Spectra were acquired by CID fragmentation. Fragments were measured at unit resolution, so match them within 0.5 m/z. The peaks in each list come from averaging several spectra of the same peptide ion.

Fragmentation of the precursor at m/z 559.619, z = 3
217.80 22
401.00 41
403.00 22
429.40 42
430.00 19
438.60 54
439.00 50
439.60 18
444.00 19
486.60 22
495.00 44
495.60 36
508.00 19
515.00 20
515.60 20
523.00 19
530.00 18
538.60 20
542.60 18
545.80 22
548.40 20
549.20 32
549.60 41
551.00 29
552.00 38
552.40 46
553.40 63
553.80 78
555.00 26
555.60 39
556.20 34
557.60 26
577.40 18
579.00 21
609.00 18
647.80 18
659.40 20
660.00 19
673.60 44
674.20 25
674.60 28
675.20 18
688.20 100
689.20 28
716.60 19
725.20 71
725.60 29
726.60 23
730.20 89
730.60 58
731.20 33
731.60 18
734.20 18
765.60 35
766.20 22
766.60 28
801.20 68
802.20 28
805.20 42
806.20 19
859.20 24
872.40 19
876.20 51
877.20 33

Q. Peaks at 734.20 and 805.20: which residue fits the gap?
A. The distance between the peaks is 71.00, which fits the residue mass of alanine (A), 71.04.

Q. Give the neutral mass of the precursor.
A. By the relation M = (m/z − 1.00728) × 3, M is 1675.835 Da.

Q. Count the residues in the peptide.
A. A total of 15 residues.

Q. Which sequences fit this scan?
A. NLTEEM(ox)AALDEIIAK
Probability: 0.99

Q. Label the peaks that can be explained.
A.
444.00,y4
688.20,y6
801.20,y7
401.00,y7 2+
872.40,y8
545.80,y10 2+
725.20,y13 2+
734.20,b6
805.20,b7
403.00,b7 2+
876.20,b8
438.60,b8 2+
495.00,b9 2+
673.60,b12 2+
730.20,b13 2+
765.60,b14 2+
553.80,parent-H2O 3+
689.20,y6 13C
802.20,y7 13C
806.20,b7 13C
877.20,b8 13C

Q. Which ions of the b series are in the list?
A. b6, b7, b8, b9, b12, b13 and b14.